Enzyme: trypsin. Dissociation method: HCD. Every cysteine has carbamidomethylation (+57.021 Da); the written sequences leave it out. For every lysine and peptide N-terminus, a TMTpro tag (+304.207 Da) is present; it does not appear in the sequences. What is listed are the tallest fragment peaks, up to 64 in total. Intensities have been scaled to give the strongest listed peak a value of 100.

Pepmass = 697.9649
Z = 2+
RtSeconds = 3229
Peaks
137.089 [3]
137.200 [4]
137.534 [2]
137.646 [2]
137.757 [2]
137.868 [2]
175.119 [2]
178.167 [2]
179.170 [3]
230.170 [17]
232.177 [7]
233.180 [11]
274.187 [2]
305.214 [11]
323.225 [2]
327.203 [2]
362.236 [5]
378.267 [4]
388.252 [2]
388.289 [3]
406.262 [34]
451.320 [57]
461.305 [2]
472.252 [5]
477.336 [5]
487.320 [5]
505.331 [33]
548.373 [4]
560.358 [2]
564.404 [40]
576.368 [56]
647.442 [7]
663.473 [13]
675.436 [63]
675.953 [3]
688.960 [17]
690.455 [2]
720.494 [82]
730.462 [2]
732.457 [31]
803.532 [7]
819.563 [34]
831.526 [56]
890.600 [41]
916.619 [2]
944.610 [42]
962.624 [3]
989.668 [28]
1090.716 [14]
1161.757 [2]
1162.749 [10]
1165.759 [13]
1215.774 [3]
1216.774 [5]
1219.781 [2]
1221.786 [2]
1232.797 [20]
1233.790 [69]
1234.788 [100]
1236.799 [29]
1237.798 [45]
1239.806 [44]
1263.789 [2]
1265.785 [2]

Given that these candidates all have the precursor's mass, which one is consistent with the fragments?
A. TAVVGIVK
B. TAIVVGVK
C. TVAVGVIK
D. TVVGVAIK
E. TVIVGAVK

The answer is C.

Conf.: near certain, 99%
Matched peaks: 720.494: y4 | 675.436: b4 | 451.320: y1 | 831.526: b6 | 576.368: b3 | 944.610: b7 | 890.600: y6 | 564.404: y2 | 406.262: b1 | 819.563: y5 | 505.331: b2 | 732.457: b5 | 989.668: y7 | 688.960: precursor-H2O++ | 663.473: y3 | 305.214: cleaved tag | 803.532: a6 | 647.442: a4 | 477.336: a2 | 487.320: b2-H2O | 378.267: a1 | 548.373: a3 | 327.203: VAVG internal | 916.619: a7